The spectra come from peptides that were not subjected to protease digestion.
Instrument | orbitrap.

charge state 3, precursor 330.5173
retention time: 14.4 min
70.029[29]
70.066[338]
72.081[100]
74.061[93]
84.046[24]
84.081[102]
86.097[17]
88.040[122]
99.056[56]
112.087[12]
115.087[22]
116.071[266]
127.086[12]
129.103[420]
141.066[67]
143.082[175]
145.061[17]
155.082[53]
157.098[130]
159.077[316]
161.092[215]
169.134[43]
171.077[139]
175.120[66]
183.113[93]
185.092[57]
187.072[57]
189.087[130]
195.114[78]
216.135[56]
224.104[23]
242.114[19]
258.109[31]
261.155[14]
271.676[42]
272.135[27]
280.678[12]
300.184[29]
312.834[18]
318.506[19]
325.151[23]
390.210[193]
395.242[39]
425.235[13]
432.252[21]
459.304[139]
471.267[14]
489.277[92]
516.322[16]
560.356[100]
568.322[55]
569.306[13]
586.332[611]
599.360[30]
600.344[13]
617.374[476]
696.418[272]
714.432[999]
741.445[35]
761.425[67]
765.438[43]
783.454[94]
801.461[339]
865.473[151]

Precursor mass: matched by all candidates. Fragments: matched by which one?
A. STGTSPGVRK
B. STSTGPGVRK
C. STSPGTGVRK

C, namely STSPGTGVRK. Counting the matched b and y ions gives 4 for A, 5 for B and 8 for C.

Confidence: near certain
Ion assignments: 714.432 (y7); 617.374 (y6); 129.103 (y1-H2O); 801.461 (y8); 70.066 (imm P); 159.077 (GT internal); 696.418 (y7-H2O); 161.092 (a2); 171.077 (b2-H2O); 459.304 (y4); 189.087 (b2); 157.098 (GV internal); 84.081 (imm K-NH3); 72.081 (imm V); 560.356 (y5); 783.454 (y8-H2O); 74.061 (y1²⁺); 141.066 (GT-H2O internal); 185.092 (SP internal); 568.322 (PGTGVR internal); 155.082 (PG internal); 271.676 (y5-H2O²⁺); 258.109 (b3-H2O); 599.360 (y6-H2O); 300.184 (y6-H2O²⁺); 224.104 (SPG-H2O internal); 242.114 (SPG internal); 600.344 (y6-NH3); 280.678 (y5²⁺); 127.086 (PG-CO internal); 112.087 (imm R-NH3)